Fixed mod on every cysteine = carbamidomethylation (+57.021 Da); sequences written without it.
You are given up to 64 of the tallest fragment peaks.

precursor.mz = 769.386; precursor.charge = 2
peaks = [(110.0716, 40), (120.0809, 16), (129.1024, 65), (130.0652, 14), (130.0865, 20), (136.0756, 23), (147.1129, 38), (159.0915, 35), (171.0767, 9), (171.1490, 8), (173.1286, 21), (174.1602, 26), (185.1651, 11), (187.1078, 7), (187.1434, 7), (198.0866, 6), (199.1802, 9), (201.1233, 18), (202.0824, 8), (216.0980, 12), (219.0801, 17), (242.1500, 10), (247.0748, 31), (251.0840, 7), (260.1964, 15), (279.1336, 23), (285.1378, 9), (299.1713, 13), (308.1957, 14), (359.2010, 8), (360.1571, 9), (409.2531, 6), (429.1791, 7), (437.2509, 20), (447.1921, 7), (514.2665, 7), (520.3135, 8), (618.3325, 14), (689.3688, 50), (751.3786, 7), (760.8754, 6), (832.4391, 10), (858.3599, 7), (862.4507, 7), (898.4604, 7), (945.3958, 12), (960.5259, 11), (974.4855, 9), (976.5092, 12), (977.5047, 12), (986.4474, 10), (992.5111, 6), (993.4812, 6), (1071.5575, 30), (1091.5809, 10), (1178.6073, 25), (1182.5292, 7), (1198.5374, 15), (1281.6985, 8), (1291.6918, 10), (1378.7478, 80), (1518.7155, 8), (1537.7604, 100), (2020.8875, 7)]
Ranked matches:
  DMLSMKEDINTLK (0.99)
Calculated monoisotopic mass: 1536.7528 Da; Intensity explained: 35%; Bond coverage: 7 of 12; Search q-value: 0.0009; Protein match: Coiled-coil domain-containing protein 54 (Ccdc54, Q9DAL3); Location: 125-137; Observed mass: 1536.757 Da; Residues the ladder does not order: D1-M2, E7-T11
Interpreted peaks: 129.1024 [y1-H2O+]; 130.0865 [y1-NH3+]; 147.1129 [y1+]; 219.0801 [a2+]; 247.0748 [b2+]; 260.1964 [y2+]; 360.1571 [b3+]; 429.1791 [b4-H2O+]; 447.1921 [b4+]; 760.8754 [precursor-NH3++]; 832.4391 [y7+]; 960.5259 [y8+]; 1091.5809 [y9+]; 1178.6073 [y10+]; 1291.6918 [y11+]; 1537.7604 [precursor+]

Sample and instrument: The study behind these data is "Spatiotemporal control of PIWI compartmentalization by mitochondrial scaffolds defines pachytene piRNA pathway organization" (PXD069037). The sample was sourced from Mus musculus. Recorded for this sample: material: testis; genotype: wild type; time: adult; extract: immunoprecipitate. The protease here was trypsin. Instrument of acquisition: Q Exactive. Multiply charged fragments may be listed at their singly charged m/z, since the data were charge-deconvoluted.